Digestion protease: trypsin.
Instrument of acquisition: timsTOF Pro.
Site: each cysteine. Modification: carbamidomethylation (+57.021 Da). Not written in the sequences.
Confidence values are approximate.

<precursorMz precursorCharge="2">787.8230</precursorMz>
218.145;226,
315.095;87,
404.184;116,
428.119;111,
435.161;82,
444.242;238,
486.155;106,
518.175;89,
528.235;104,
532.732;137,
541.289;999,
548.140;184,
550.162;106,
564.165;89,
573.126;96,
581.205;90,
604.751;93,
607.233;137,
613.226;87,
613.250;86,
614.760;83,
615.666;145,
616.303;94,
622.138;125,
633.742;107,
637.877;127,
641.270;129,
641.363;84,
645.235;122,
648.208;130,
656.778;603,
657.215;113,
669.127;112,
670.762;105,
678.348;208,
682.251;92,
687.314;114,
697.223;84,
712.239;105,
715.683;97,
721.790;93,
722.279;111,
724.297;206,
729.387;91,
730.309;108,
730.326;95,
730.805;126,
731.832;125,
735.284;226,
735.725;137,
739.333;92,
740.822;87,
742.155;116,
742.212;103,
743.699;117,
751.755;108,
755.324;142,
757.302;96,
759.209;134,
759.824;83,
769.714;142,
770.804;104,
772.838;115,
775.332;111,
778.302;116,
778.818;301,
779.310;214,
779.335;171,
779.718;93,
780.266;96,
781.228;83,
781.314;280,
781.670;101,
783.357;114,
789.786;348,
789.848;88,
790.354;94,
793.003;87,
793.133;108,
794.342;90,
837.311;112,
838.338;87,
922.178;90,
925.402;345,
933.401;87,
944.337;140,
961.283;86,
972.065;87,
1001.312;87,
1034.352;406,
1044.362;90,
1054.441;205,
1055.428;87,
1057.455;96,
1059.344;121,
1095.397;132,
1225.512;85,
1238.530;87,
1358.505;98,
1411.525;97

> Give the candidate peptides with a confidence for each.
  DFSGNESCHPPEAK - 0.99

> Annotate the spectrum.
| m/z | ion |
|---|---|
| 218.15 | y2 |
| 444.24 | y4 |
| 541.29 | y5 |
| 604.75 | y11-NH3^2 |
| 613.25 | y11^2 |
| 656.78 | y12^2 |
| 678.35 | y6 |
| 721.79 | y13-NH3^2 |
| 730.31 | y13^2 |
| 730.81 | y13^2 iso1 |
| 778.82 | prec-H2O^2 |
| 779.31 | prec-NH3^2 |
| 925.40 | y8 |
| 1034.35 | b9 |
| 1054.44 | y9 |
| 1225.51 | y11 |
| 1411.53 | b13-NH3 |

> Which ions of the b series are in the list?
b9.

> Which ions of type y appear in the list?
y2, y4, y5, y6, y8, y9, y11, y12 and y13.

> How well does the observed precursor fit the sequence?
That is an error of -9.7 ppm, since the calculated m/z is 787.8306.

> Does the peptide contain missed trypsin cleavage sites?
None.